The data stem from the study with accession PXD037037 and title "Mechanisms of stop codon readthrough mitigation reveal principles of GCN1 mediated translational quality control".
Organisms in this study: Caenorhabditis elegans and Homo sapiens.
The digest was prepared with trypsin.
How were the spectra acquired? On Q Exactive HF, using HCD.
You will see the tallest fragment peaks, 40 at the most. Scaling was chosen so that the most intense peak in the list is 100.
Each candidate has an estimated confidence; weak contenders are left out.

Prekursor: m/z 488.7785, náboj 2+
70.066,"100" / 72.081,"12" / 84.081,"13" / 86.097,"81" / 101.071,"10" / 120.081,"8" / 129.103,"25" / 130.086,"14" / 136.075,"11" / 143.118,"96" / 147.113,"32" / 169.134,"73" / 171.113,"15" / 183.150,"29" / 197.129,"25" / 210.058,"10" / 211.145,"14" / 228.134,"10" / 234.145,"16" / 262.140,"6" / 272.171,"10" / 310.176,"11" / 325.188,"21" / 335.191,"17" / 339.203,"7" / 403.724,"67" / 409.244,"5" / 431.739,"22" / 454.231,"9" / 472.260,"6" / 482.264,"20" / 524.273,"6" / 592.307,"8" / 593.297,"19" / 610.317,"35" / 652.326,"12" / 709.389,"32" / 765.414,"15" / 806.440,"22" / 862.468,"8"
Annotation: 147.11 is y1 +K, 234.15 is y2 +S, 335.19 is y3 +T, 482.26 is y4 +F, 610.32 is y5 +Q, 709.39 is y6 +V, 806.44 is y7 +P, 403.72 is y7^2, 171.11 is b2 +GL, 129.10 is y1-H2O, 130.09 is y1-NH3, 592.31 is y5-H2O, 593.30 is y5-NH3, 143.12 is a2, 169.13 is internal PV-CO, 183.15 is internal LP-CO, 197.13 is internal PV, 211.15 is internal LP, 228.13 is internal VQ, 325.19 is internal PVQ, 70.07 is Imm-P, 72.08 is Imm-V, 84.08 is Imm-K-NH3, 86.10 is Imm-L/I, 101.07 is Imm-Q, 120.08 is Imm-F
Proposed sequence: GLPVQFTSK - 0.99
Formula: C45H73N11O13; Matched intensity: 86%; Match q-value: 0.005; Peptide ends: one end was not made by the enzyme; Residues whose order the peaks leave open: G1-L2